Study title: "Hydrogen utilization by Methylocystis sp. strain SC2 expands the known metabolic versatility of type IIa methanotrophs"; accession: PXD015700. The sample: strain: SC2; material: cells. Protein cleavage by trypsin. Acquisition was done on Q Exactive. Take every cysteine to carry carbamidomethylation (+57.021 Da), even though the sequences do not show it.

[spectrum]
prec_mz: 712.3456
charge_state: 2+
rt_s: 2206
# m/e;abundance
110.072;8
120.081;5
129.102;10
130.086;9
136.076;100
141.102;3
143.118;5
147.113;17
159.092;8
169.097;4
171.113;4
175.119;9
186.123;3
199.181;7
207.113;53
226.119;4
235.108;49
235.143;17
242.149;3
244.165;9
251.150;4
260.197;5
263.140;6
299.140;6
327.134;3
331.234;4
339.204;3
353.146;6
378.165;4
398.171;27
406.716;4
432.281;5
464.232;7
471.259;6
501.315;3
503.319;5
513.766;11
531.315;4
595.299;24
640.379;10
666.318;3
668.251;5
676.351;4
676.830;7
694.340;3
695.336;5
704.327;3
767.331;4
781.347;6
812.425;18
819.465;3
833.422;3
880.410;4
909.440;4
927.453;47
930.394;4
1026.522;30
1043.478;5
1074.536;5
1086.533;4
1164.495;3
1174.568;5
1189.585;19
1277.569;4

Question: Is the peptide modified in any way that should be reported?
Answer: No reportable modification.

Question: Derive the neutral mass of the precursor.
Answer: 1422.677 Da. Working: subtract the proton mass 1.00728 from the m/z, then multiply by 2.

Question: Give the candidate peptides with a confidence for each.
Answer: {"AYYVDGDHATALK": "near certain, 99%"}

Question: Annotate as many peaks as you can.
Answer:
| m/z | ion |
|---|---|
| 110.072 | immonium H |
| 129.102 | y1-H2O |
| 130.086 | y1-NH3 |
| 136.076 | immonium Y |
| 147.113 | y1 |
| 207.113 | a2 |
| 235.108 | b2 |
| 235.143 | internal-YV-CO |
| 260.197 | y2 |
| 263.140 | internal-YV |
| 299.140 | internal-YY-CO |
| 327.134 | internal-YY |
| 331.234 | y3 |
| 378.165 | internal-YVD |
| 398.171 | b3 |
| 406.716 | y8^2 |
| 432.281 | y4 |
| 464.232 | y9^2 |
| 503.319 | y5 |
| 513.766 | y10^2 |
| 595.299 | y11^2 |
| 640.379 | y6 |
| 676.830 | y12^2 |
| 812.425 | y8 |
| 909.440 | y9-H2O |
| 927.453 | y9 |
| 1026.522 | y10 |
| 1164.495 | b11 |
| 1189.585 | y11 |
| 1277.569 | b12 |